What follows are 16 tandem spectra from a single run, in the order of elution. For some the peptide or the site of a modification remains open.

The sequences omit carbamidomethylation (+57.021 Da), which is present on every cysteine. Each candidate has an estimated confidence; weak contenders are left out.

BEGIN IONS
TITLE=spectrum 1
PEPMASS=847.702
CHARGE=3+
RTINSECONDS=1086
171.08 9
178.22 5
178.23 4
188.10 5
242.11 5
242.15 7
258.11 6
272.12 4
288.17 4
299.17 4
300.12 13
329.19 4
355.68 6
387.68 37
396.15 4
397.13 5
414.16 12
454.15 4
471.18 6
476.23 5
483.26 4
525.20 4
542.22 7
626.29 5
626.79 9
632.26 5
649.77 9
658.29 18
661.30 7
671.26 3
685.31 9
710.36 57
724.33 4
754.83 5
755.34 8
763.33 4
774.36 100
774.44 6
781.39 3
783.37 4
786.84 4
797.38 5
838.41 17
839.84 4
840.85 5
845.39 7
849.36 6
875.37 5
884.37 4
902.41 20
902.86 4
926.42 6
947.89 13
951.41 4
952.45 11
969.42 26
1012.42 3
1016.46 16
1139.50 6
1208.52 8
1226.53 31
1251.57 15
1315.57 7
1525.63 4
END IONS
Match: GDAGP(ox)AGP(ox)KGEP(ox)GSP(ox)GENGAP(ox)GQM(ox)GPR
Certainty: moderate, 65%
Alternatives: something unlisted [very weak, 35%]
Fragment assignments: int(GP(ox)) (171.08); int(AGP(ox)) (242.11); int(P(ox)K) (242.15); int(P(ox)GS) (258.11); int(GP(ox)K) (299.17); int(GEP(ox)) (300.12); y3 (329.19); y7-64^2 (355.68); y7^2 (387.68); b5-18 (396.15); b5 (414.16); int(P(ox)GENG) (471.18); y4 (476.23); int(P(ox)AGP(ox)K) (483.26); b7 (542.22); y13-64^2 (626.29); y13-17^2 (649.77); y13^2 (658.29); y6 (661.30); y7-64 (710.36); b17^2 (763.33); y7 (774.36); y8-64 (781.39); b9 (783.37); y16^2 (786.84); y9-64 (838.41); b19-18^2 (839.84); y8 (845.39); b20-18^2 (875.37); b20^2 (884.37); y9 (902.41); b11-18 (951.41); y10-64 (952.45); b11 (969.42); y10 (1016.46); b13 (1139.50); b14-18 (1208.52); b14 (1226.53); y13-64 (1251.57); y13 (1315.57); b17 (1525.63)

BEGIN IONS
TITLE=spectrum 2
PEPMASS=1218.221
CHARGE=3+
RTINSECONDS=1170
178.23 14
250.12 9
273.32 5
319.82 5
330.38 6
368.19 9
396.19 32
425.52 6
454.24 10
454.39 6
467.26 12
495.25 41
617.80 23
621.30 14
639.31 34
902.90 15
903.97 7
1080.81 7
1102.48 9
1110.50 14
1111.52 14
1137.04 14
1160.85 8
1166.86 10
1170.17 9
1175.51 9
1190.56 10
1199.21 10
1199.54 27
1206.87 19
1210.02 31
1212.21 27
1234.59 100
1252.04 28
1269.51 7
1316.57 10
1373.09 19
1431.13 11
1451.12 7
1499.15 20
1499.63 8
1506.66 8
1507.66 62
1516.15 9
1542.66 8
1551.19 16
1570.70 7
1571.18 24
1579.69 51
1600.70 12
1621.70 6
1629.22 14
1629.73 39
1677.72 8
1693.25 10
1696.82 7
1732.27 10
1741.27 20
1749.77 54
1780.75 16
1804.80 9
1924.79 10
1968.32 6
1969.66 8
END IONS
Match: GPP(ox)GAVGSP(ox)GVNGAP(ox)GEAGRDGNP(ox)GNDGPP(ox)GRDGQP(ox)GHK
Certainty: very weak, 35%
Alternatives: something unlisted [moderate, 65%]
Fragment assignments: b3-18 (250.12); a5 (368.19); b5 (396.19); y4 (454.24); a6 (467.26); b6 (495.25); y12^2 (617.80); b8-18 (621.30); b8 (639.31); y18^2 (902.90); y22^2 (1102.48); y38^3 (1199.21); y38^3 iso1 (1199.54); b27^2 (1210.02); prec-18^3 (1212.21); y12 (1234.59); y25^2 (1252.04); y28^2 (1373.09); b33-17^2 (1499.15); b33^2 (1507.66); y32-17^2 (1542.66); y32^2 (1551.19); y33-18^2 (1570.70); y33-17^2 (1571.18); y33^2 (1579.69); y34^2 (1629.22); y34^2 iso1 (1629.73); y36^2 (1693.25); y37-17^2 (1741.27); y37^2 (1749.77); y18 (1804.80)

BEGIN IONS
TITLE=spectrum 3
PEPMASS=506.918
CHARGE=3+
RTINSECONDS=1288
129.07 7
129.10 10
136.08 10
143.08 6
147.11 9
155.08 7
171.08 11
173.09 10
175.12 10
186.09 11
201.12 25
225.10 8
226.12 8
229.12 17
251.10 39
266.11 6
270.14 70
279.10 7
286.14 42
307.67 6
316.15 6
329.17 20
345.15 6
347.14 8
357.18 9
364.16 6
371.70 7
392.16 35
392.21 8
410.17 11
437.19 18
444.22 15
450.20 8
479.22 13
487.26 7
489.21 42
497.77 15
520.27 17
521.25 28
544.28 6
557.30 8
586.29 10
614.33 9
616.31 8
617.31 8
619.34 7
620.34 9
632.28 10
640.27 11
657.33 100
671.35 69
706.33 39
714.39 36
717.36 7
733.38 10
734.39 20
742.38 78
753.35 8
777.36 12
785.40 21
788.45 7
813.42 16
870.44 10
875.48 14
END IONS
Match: RGTELGGAAGQGGHPPG
Certainty: very strong, 99%
Fragment assignments: y2-18 (155.08); y2 (173.09); int(GGA) (186.09); y3 (270.14); b6^2 (307.67); y8-17^2 (345.15); int(ELGG) (357.18); b8^2 (371.70); b4 (444.22); y6 (521.25); b5 (557.30); b6 (614.33); y7-17 (632.28); b7 (671.35); y8 (706.33); a8 (714.39); b8 (742.38); y9 (777.36); b9 (813.42); b10 (870.44)

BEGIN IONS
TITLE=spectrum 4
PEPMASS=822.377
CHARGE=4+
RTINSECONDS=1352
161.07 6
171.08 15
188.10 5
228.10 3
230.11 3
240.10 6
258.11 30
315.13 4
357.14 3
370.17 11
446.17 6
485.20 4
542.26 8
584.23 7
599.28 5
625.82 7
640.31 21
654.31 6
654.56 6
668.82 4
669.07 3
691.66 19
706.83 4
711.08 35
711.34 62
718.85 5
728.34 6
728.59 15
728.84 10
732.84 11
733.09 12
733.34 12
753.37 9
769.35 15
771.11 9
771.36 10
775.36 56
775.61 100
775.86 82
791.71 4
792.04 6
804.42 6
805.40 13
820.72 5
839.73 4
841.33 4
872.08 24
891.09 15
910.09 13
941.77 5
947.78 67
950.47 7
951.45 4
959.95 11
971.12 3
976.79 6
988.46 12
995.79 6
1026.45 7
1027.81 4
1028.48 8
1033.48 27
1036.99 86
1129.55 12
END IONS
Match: GMP(ox)GSP(ox)GGPGSDGKPGPP(ox)GSQGESGRP(ox)GP(ox)PGPSGPR
Certainty: very weak, 15%
Alternatives: GMP(ox)GSP(ox)GGPGSDGKPGP(ox)PGSQGESGRP(ox)GPP(ox)GPSGPR [very weak, 15%]; something unlisted [moderate, 70%]
Fragment assignments for the leading candidate: a2 (161.07); int(P(ox)GG) (228.10); int(P(ox)GS-18) (240.10); int(P(ox)GS) (258.11); int(QGE) (315.13); int(PGSD) (357.14); b5 (446.17); int(P(ox)GSP(ox)GG) (485.20); int(PGSDGK) (542.26); y13^2 (625.82); y20^3 (640.31); y22^3 (691.66); y15^2 (718.85); y24^3 (753.37); y34^4 (775.36); y34^4 iso1 (775.61); y34^4 iso2 (775.86); y25^3 (791.71); y25^3 iso1 (792.04); y26^3 (820.72); y27^3 (839.73); y28^3 (872.08); y29^3 (891.09); y30^3 (910.09); y31^3 (947.78); y10 (950.47); y20^2 (959.95); y32^3 (976.79); y21^2 (988.46); y33^3 (995.79); y22-17^2 (1028.48); y34^3 (1033.48); y22^2 (1036.99); y24^2 (1129.55)

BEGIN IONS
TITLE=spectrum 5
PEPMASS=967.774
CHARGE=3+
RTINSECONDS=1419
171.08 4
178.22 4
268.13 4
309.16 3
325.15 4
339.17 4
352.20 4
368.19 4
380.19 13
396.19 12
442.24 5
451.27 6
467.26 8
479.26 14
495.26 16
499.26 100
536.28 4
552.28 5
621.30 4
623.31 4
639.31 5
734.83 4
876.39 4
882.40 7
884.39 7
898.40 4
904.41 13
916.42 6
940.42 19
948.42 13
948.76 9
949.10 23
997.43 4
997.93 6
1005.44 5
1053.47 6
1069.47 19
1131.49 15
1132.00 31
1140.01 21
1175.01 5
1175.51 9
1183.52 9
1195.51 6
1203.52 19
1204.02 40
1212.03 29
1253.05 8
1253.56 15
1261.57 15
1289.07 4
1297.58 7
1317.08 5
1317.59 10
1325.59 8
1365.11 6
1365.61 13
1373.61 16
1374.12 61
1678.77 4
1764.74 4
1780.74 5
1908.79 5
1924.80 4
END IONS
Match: GPP(ox)GAVGSPGVNGAP(ox)GEAGRDGNP(ox)GNDGPP(ox)GR
Certainty: very weak, 15%
Alternatives: GPPGAVGSP(ox)GVNGAP(ox)GEAGRDGNP(ox)GNDGPP(ox)GR [very weak, 10%]; GPP(ox)GAVGSP(ox)GVNGAPGEAGRDGNP(ox)GNDGPP(ox)GR [very weak, 10%]; something unlisted [moderate, 65%]
Fragment assignments for the leading candidate: int(P(ox)G) (171.08); b3 (268.13); b4 (325.15); int(PP(ox)GA) (339.17); a5 (368.19); b5 (396.19); y4 (442.24); a6 (467.26); b6 (495.26); y5 (499.26); b7 (552.28); b8-18 (621.30); b8 (639.31); y15^2 (734.83); y18^2 (884.39); y9 (898.40); y30^3 (916.42); y20^2 (948.42); y31^3 (948.76); y31^3 iso1 (949.10); y21^2 (1005.44); y11 (1069.47); y24^2 (1132.00); y25^2 (1175.51); y26-17^2 (1195.51); y26^2 (1204.02); y27^2 (1253.56); y28^2 (1289.07); y29^2 (1317.59); y30-18^2 (1365.11); y30-17^2 (1365.61); y30^2 (1374.12)

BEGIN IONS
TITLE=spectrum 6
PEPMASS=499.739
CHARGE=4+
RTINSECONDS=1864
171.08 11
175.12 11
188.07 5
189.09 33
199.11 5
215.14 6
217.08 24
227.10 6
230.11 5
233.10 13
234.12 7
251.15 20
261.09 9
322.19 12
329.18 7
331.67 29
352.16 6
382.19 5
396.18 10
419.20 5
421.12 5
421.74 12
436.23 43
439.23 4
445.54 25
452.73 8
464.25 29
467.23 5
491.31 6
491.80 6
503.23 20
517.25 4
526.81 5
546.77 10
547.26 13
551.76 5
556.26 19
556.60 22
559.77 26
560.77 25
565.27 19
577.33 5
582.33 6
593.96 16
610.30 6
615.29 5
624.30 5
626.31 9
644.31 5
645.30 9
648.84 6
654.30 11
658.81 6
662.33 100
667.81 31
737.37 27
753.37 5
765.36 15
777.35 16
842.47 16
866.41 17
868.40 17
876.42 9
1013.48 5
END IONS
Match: SELHCDKLHVDPENFR
Certainty: very strong, 99%
Fragment assignments: y1 (175.12); a2 (189.09); int(PE-28) (199.11); b2 (217.08); int(PE) (227.10); int(LH) (251.15); y2 (322.19); y5^2 (331.67); int(HVD) (352.16); y3-17 (419.20); y3 (436.23); a4 (439.23); b11^3 (445.54); b4 (467.23); int(CDKL) (517.25); y4-18 (547.26); b9-18^2 (551.76); y13^3 (556.26); y13^3 iso1 (556.60); b9^2 (560.77); y4 (565.27); y14^3 (593.96); b10^2 (610.30); y5-18 (644.31); y5-17 (645.30); b11-18^2 (658.81); y5 (662.33); b11^2 (667.81); y12^2 (765.36); y6 (777.35); y7 (876.42); y8 (1013.48)

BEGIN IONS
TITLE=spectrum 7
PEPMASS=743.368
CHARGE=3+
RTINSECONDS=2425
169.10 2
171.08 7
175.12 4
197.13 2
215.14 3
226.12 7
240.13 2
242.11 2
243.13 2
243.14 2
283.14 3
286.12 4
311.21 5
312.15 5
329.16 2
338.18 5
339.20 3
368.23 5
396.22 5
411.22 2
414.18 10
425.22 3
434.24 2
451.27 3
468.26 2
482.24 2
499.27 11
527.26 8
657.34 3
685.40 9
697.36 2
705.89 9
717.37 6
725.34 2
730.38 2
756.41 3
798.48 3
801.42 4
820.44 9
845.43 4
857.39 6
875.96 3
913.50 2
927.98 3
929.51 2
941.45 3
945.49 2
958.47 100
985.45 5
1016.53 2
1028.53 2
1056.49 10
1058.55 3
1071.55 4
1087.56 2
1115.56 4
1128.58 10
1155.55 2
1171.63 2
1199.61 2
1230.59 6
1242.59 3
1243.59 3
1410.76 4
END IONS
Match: SDGNSQGATPAAIEKAVQEAQR
Certainty: strong, 90%
Fragment assignments: y1 (175.12); y13^2 (705.89); y6 (730.38); y14^2 (756.41); y7 (801.42); y16^2 (820.44); y17-17^2 (875.96); y18^2 (927.98); y8 (929.51); y9 (1058.55); y10 (1171.63); y13 (1410.76)

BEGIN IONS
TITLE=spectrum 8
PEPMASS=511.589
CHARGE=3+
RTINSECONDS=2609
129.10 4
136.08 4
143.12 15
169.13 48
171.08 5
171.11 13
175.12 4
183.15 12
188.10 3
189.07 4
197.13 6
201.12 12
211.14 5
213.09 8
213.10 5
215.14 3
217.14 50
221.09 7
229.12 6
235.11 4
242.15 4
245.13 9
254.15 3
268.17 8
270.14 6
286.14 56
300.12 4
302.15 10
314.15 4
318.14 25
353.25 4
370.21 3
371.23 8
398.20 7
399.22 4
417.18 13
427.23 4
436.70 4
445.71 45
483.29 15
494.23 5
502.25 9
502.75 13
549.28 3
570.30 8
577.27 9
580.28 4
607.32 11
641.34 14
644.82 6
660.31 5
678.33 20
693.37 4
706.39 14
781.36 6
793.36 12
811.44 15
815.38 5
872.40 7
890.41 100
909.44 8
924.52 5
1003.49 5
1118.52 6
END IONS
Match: IMGLDLPDGGHLTHG
Certainty: very strong, 99%
Fragment assignments: int(GL-28) (143.12); int(GL) (171.11); int(LP-28) (183.15); int(MG) (189.07); int(LT-18) (197.13); int(LD-28) (201.12); int(LP) (211.14); int(PD) (213.09); y2 (213.10); int(LT) (215.14); a2 (217.14); int(LD) (229.12); b2 (245.13); int(GLD) (286.14); b3 (302.15); y3 (314.15); int(GLDL) (399.22); int(MGLD) (417.18); y4 (427.23); y9-18^2 (436.70); y9^2 (445.71); y10^2 (502.25); int(PDGGHL) (577.27); y13^2 (644.82); y7 (678.33); y8 (793.36); y9-18 (872.40); y9 (890.41); y10 (1003.49); y11 (1118.52)

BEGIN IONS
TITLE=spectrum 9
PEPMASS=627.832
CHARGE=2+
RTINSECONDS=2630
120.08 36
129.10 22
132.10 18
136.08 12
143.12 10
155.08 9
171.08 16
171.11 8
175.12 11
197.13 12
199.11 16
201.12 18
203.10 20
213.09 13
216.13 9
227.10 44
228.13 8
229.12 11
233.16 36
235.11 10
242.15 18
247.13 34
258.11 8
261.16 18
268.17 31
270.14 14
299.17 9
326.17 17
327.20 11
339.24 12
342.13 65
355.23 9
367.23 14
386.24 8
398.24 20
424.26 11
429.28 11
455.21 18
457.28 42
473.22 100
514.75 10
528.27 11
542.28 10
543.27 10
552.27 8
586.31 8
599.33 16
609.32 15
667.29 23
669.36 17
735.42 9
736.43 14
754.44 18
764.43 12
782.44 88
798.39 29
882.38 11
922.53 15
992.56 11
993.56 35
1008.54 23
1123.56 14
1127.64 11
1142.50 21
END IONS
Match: SKGLAPDLPEDL
Certainty: very strong, 99%
Fragment assignments: y1 (132.10); b2-17 (199.11); b2 (216.13); y2-18 (229.12); int(GLA) (242.15); y2 (247.13); int(PDL) (326.17); int(PED) (342.13); b4 (386.24); a5 (429.28); y4-18 (455.21); b5 (457.28); y4 (473.22); int(PDLPE) (552.27); y5 (586.31); int(PDLPED) (667.29); b7 (669.36); a8 (754.44); b8-18 (764.43); b8 (782.44); y7 (798.39); b10 (1008.54); b11 (1123.56)

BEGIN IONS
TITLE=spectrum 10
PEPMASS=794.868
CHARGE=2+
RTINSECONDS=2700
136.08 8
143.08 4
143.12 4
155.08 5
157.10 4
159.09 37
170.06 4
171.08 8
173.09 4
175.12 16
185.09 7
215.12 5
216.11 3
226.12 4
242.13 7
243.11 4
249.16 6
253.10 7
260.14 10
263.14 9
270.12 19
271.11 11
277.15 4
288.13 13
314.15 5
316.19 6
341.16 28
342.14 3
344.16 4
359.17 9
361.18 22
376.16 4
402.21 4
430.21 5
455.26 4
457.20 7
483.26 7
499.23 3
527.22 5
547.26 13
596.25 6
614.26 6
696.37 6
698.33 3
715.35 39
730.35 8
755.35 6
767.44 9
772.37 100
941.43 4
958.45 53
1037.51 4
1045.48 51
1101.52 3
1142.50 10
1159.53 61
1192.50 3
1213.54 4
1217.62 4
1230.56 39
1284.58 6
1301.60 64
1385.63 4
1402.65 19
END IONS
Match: WTAANSWGPAWGER
Certainty: very strong, 99%
Fragment assignments: int(AA) (143.08); int(GP) (155.08); immonium W (159.09); int(TA) (173.09); y1 (175.12); int(GPA) (226.12); a2 (260.14); b2-18 (270.12); b2 (288.13); b3-18 (341.16); y3-17 (344.16); b3 (359.17); y3 (361.18); a4 (402.21); b4 (430.21); b5-17 (527.22); y4 (547.26); b6-17 (614.26); y6-17 (698.33); y6 (715.35); y7-17 (755.35); y7 (772.37); y8-17 (941.43); y8 (958.45); y9 (1045.48); y10-17 (1142.50); y10 (1159.53); y11-17 (1213.54); y11 (1230.56); y12-17 (1284.58); y12 (1301.60); y13-17 (1385.63); y13 (1402.65)

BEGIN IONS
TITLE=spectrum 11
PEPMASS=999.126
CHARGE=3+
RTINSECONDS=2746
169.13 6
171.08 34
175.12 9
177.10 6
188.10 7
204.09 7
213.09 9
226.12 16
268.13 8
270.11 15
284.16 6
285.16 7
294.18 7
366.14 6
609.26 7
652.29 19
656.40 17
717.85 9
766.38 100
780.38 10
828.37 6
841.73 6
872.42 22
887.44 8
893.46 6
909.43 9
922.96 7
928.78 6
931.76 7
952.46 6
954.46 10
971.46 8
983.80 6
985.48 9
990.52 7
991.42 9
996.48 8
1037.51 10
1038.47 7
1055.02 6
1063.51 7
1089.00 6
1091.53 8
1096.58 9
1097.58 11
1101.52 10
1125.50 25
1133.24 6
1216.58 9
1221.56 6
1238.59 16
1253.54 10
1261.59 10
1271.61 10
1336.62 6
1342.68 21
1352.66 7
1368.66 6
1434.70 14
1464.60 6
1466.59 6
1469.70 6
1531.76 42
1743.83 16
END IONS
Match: GFGPDPTFSSCVPDPPVISEEKGPCYR
Certainty: very strong, 99%
Fragment assignments: y1 (175.12); a2 (177.10); int(PD) (213.09); int(GPD) (270.11); int(PPV) (294.18); y5 (652.29); y12^2 (717.85); y13^2 (766.38); y6 (780.38); y15^2 (872.42); y7 (909.43); y8 (1038.47); y19^2 (1089.00); y9 (1125.50); y10-17 (1221.56); y10 (1238.59); y22^2 (1261.59); y12 (1434.70); b14 (1464.60); y13 (1531.76); y15 (1743.83)

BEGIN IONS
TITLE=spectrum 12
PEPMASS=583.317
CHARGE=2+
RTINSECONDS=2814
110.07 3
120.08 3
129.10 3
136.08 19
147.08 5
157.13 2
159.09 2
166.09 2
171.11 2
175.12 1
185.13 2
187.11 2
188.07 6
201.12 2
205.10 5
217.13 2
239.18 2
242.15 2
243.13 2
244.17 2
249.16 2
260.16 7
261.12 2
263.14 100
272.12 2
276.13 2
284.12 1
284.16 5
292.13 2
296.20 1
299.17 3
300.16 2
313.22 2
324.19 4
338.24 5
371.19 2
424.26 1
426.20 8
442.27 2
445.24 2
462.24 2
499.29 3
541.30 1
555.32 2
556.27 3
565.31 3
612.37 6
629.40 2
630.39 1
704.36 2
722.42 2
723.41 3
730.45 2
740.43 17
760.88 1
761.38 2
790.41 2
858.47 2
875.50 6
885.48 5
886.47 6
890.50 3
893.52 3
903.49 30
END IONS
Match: KALEGLQYPF
Certainty: very strong, 99%
Fragment assignments: immonium F (120.08); immonium Y (136.08); int(AL-28) (157.13); y1 (166.09); int(GL) (171.11); int(AL) (185.13); int(LQ) (242.15); int(LE) (243.13); int(YP) (261.12); y2 (263.14); int(QY) (292.13); b3-17 (296.20); int(GLQ) (299.17); int(LEG) (300.16); b3 (313.22); int(ALEG) (371.19); b4-18 (424.26); y3 (426.20); b4 (442.27); int(GLQY) (462.24); b5 (499.29); b6 (612.37); b7-18 (722.42); b7-17 (723.41); b7 (740.43); a8 (875.50); b8-18 (885.48); b8-17 (886.47); b8 (903.49)

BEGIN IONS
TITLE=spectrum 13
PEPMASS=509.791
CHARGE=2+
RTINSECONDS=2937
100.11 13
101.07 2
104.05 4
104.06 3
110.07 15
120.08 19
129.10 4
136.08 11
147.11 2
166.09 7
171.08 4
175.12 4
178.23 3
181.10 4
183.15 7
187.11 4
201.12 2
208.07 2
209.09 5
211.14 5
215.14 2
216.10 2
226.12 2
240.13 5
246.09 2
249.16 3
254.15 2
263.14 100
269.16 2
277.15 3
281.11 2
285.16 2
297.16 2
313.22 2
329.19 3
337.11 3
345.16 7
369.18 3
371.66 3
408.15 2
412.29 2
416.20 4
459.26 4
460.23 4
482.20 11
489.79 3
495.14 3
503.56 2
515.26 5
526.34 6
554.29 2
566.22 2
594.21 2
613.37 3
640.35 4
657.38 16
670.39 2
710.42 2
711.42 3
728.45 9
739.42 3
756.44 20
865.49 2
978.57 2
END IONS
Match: KLAVNMVPF
Certainty: very strong, 99%
Fragment assignments: immonium M (104.05); immonium F (120.08); y1 (166.09); int(NM) (246.09); y2 (263.14); int(AVN) (285.16); b3 (313.22); b6^2 (329.19); int(VNM) (345.16); b4 (412.29); int(AVNM) (416.20); b5 (526.34); b6-17 (640.35); b6 (657.38); a7 (728.45); b7-17 (739.42); b7 (756.44)

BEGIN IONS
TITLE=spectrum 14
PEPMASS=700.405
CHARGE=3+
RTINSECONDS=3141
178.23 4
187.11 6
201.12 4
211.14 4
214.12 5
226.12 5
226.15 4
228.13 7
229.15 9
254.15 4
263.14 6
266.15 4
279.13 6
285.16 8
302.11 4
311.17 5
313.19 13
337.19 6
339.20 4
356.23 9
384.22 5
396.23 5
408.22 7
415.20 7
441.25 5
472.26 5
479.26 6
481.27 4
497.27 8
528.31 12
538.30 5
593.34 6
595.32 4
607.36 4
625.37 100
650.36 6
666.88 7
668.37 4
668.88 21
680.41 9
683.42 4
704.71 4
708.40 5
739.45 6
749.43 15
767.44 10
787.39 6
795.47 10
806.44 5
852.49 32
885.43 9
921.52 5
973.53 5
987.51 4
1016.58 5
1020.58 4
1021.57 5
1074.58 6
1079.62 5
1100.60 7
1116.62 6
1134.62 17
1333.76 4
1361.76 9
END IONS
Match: GGLGVGGLGVPGVGGLGGIPPAAAAK
Certainty: very strong, 99%
Fragment assignments: y2-17 (201.12); int(IP) (211.14); int(GVG) (214.12); b3 (228.13); int(GVP) (254.15); int(PPA) (266.15); b4 (285.16); int(GVPG) (311.17); y7^2 (313.19); int(PPAA) (337.19); a5 (356.23); b5 (384.22); int(PPAAA) (408.22); b6 (441.25); int(PPAAAA) (479.26); int(PGVGGL) (481.27); y6 (528.31); b8-18 (593.34); y7 (625.37); b9-18 (650.36); y16^2 (666.88); b9 (668.37); a10 (739.45); b10-18 (749.43); b10 (767.44); y9 (795.47); y10 (852.49); b13 (1020.58); y13 (1079.62); b15-18 (1116.62); b15 (1134.62); a18 (1333.76); b18 (1361.76)

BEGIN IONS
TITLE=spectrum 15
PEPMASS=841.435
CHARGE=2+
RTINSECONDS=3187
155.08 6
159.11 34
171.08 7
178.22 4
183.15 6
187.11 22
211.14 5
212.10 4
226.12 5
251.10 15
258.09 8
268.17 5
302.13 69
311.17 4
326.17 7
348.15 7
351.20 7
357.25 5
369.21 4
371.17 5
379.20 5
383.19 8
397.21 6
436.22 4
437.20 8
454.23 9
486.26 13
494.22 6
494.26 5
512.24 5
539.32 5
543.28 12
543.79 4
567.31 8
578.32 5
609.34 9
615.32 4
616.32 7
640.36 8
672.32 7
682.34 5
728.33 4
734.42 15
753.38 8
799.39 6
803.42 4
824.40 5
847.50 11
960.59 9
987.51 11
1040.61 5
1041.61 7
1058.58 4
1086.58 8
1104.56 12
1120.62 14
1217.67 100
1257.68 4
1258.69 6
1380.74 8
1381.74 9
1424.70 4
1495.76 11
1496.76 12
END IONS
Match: SVDYPCLLRPSYVL
Certainty: very strong, 99%
Fragment assignments: a2 (159.11); b2 (187.11); int(SY) (251.10); int(PC) (258.09); b3 (302.13); int(PSY) (348.15); int(PCL) (371.17); y5 (578.32); y10^2 (609.34); int(PCLLR) (640.36); y6 (734.42); y7 (847.50); y8 (960.59); b9 (1104.56); y9 (1120.62); y10 (1217.67); y11 (1380.74); y11 iso1 (1381.74); y12 (1495.76); y12 iso1 (1496.76)

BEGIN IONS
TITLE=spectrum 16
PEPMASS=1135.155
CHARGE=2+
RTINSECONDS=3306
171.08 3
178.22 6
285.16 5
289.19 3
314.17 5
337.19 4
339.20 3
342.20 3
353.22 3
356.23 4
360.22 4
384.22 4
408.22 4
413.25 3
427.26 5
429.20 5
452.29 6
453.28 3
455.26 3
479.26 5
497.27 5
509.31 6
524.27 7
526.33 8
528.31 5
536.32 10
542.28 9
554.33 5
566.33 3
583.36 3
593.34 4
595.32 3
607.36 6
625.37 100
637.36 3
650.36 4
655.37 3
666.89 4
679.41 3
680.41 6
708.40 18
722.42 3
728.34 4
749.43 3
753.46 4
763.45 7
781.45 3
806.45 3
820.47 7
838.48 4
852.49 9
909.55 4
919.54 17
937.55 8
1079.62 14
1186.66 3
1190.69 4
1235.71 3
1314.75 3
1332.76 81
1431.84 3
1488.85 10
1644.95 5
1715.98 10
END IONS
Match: GLGGLGVGGLGVPGVGGLGGIPPAAAAK
Certainty: strong, 90%
Fragment assignments: b4 (285.16); y3 (289.19); int(PPAA) (337.19); int(VPGV) (353.22); y4 (360.22); int(PPAAA) (408.22); b6 (455.26); int(PPAAAA) (479.26); a7 (526.33); y6 (528.31); b7-18 (536.32); b7 (554.33); b8-18 (593.34); y7 (625.37); b9-18 (650.36); y16^2 (666.89); a10 (753.46); b10-18 (763.45); b10 (781.45); b11-18 (820.47); b11 (838.48); y10 (852.49); a12 (909.55); b12-18 (919.54); b12 (937.55); y13 (1079.62); b15 (1190.69); y15 (1235.71); y16 (1332.76); y17 (1431.84); y18 (1488.85); b21 (1644.95); y21 (1715.98)

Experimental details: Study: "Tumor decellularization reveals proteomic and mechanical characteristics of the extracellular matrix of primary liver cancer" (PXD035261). Organism of origin: Homo sapiens. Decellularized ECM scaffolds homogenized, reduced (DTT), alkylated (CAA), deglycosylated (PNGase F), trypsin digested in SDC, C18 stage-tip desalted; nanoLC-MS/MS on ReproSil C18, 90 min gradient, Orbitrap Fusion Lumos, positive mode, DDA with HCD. The digestion used trypsin. MS/MS on Orbitrap Fusion Lumos, fragmentation by HCD.